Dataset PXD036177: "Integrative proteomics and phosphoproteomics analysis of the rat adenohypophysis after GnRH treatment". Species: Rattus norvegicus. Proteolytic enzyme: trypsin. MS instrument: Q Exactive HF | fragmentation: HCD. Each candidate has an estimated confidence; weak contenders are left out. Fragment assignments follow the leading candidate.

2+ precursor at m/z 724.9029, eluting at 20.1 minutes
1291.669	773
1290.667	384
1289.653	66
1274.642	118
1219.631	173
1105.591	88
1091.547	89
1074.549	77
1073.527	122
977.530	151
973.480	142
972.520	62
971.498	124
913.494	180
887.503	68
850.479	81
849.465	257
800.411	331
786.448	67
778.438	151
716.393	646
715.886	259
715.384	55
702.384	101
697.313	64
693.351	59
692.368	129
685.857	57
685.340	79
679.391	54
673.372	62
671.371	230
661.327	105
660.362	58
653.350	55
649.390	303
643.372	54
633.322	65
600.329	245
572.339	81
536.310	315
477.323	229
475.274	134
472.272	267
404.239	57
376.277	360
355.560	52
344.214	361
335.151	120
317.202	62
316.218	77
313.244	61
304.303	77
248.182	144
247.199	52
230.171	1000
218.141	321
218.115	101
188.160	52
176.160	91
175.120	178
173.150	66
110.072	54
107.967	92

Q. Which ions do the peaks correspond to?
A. 376.28 -> y1+ +K(+229.16) | 536.31 -> y2+ +C(+57.02) | 649.39 -> y3+ +L | 778.44 -> y4+ +E | 849.47 -> y5+ +A | 977.53 -> y6+ +Q | 1105.59 -> y7+ +Q | 344.21 -> b1+ +(+229.16)-N | 472.27 -> b2+ +Q | 600.33 -> b3+ +Q | 671.37 -> b4+ +A | 800.41 -> b5+ +E | 913.49 -> b6+ +L | 1073.53 -> b7+ +C(+57.02) | 653.35 -> b4-H2O+ | 316.22 -> a1+ | 572.34 -> a3+ | 643.37 -> a4+ | 716.39 -> p-NH3++ | 230.17 -> tag ion

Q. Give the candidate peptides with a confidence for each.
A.
1. (+229.16)-NQQAELC(+57.02)K(+229.16) | 99%
Probably mixed in: (+229.16)-SSAPTITPEC(+57.02)R (2+), giving 175.12 -> y1+ | 335.15 -> y2+ | 475.27 -> b3+ | 673.37 -> b5+ | 887.50 -> b7+ | 973.48 -> y8+